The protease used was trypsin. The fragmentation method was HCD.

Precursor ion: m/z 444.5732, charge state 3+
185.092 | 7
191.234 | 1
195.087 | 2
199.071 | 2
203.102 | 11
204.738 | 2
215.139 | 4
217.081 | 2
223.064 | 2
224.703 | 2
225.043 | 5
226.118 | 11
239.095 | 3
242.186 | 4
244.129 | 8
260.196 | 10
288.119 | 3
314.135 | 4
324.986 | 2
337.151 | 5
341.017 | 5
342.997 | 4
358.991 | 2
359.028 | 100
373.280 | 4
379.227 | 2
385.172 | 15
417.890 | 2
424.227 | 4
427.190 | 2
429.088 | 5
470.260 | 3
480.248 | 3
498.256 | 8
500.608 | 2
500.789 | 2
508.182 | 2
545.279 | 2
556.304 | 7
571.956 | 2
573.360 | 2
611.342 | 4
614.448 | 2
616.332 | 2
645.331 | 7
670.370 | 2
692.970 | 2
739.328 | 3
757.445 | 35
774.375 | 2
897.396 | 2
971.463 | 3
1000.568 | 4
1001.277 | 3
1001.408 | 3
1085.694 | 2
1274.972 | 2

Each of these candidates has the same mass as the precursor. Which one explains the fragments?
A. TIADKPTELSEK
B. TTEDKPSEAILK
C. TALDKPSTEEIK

Select B (TTEDKPSEAILK).

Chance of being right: 99%
Interpreted peaks:
* 260.196 = y2+
* 373.280 = y3+
* 573.360 = y5+
* 757.445 = y7+
* 379.227 = y7++
* 1000.568 = y9+
* 500.789 = y9++
* 203.102 = b2+
* 242.186 = y2-H2O+
* 556.304 = y10-H2O++
* 185.092 = b2-H2O+
* 314.135 = b3-H2O+
* 288.119 = internal SEA
* 385.172 = internal PSEA
* 498.256 = internal PSEAI
* 611.342 = internal PSEAIL